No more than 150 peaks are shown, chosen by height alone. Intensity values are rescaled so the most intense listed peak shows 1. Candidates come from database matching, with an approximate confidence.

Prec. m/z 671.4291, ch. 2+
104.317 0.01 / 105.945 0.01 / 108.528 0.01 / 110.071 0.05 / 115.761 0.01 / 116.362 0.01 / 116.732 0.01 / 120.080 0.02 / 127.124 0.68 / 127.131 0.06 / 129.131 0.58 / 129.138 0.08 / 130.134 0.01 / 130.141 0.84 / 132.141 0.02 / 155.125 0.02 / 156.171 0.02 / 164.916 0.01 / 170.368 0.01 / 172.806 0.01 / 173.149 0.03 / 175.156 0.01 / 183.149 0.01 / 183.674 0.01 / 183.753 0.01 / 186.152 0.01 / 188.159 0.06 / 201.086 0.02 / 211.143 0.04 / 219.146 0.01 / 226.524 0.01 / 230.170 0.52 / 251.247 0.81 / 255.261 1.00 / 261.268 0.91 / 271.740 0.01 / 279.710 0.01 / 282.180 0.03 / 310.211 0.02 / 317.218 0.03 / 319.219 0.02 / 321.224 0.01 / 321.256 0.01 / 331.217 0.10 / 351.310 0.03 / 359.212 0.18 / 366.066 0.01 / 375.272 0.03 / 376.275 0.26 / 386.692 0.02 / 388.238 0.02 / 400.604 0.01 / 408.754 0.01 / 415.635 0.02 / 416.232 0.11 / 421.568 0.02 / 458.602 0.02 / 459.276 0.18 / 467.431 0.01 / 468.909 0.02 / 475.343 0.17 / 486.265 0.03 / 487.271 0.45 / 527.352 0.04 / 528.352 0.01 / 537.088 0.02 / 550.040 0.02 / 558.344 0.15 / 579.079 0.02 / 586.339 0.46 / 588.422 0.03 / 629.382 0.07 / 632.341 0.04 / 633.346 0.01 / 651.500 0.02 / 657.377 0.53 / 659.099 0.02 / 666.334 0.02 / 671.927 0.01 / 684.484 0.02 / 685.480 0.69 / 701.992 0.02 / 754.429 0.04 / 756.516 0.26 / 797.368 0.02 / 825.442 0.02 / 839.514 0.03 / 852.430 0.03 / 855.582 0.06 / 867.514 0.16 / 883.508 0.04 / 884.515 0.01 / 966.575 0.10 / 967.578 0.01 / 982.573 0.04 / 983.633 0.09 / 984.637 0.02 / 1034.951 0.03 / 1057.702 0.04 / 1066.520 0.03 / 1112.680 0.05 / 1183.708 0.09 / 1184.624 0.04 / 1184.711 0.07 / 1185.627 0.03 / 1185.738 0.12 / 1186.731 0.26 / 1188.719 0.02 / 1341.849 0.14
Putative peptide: (tmt)-EGAVAPLVK(tmt), probability 99%
Mods: a TMT 6/10/11-plex tag on the N-terminus and a TMT 6/10/11-plex tag on K9 | Elemental formula: C56[13C]8H110N12[15N]2O16 | Calculated mass: 1340.8433 Da | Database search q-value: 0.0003 | From protein: U-box domain-containing protein (MGAL_10B000890, A0A8B6HT10) | Species: Mytilus galloprovincialis | Measured neutral mass: 1340.844 Da
Marked peaks:
- 130.141: tag reporter
- 685.480: y4
- 127.124: tag reporter
- 129.131: tag reporter
- 657.377: b5
- 230.170: whole tag
- 586.339: b4
- 487.271: b3
- 756.516: y5
- 376.275: y1
- 459.276: a3
- 359.212: b1
- 475.343: y2
- 867.514: b7
- 558.344: a4
- 1341.849: prec
- 416.232: b2
- 966.575: b8
- 331.217: a1
- 129.138: tag reporter
- 629.382: a5
- 855.582: y6
- 127.131: tag reporter
- 754.429: b6
- 211.143: internal PL
- 839.514: a7
- 282.180: internal APL
- 588.422: y3
- 310.211: internal PLV
- 388.238: a2
- 183.149: internal PL-CO
- 967.578: b8 M+1
- 130.134: tag reporter

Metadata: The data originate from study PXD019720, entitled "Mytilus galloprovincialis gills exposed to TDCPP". Sample origin: Mytilus galloprovincialis. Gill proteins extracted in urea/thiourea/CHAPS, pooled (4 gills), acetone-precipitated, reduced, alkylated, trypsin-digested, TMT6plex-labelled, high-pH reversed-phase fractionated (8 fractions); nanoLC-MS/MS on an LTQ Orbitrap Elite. Sample details: run type: fraction series; material: gills; mixed conditions: control, solvent control (acetone) and TDCPP 10 µg/L at 7 and 28 days; extract: high pH reversed-phase peptide fraction; fraction: fraction 5. Protease used: trypsin. Measurements were performed with LTQ Orbitrap Elite as the instrument.